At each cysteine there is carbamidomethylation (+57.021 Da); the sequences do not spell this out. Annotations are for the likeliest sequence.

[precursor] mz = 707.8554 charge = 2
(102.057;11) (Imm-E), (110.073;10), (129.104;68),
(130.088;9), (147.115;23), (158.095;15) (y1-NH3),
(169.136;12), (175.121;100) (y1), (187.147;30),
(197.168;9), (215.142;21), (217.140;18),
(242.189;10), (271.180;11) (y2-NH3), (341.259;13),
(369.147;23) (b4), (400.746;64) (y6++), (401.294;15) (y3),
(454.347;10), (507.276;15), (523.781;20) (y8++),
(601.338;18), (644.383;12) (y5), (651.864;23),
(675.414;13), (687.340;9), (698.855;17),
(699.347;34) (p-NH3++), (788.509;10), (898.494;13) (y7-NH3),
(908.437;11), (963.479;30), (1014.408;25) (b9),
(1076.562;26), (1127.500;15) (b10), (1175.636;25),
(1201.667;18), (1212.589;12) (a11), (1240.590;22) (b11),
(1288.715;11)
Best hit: [Gln->pyro-Glu]-QGAEMDRNELLR [probable]
PTMs: cyclisation to pyroglutamate on the N-terminus | Formula: C57H95N19O21S | Calculated mass: 1413.6671 Da | Precursor error: +20.6 ppm | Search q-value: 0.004 | Protein: UvrABC system protein B (uvrB, A0A2R8A0T5) | Organism: Carnobacterium divergens | Residues the ladder does not order: Q1-E4, M5-D6, N8-E9

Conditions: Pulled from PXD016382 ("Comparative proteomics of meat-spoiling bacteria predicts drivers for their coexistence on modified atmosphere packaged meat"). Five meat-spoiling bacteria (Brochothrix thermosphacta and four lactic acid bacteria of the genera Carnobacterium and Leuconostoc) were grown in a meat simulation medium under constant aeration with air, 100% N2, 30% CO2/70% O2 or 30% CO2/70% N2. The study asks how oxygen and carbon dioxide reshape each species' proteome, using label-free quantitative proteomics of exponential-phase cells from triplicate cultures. Recorded for this sample: material: bacterial cells; medium: meat simulation medium; time: exponential growth phase. The proteins were cleaved with trypsin. Note that the data were acquired on Q Exactive HF-X with HCD fragmentation.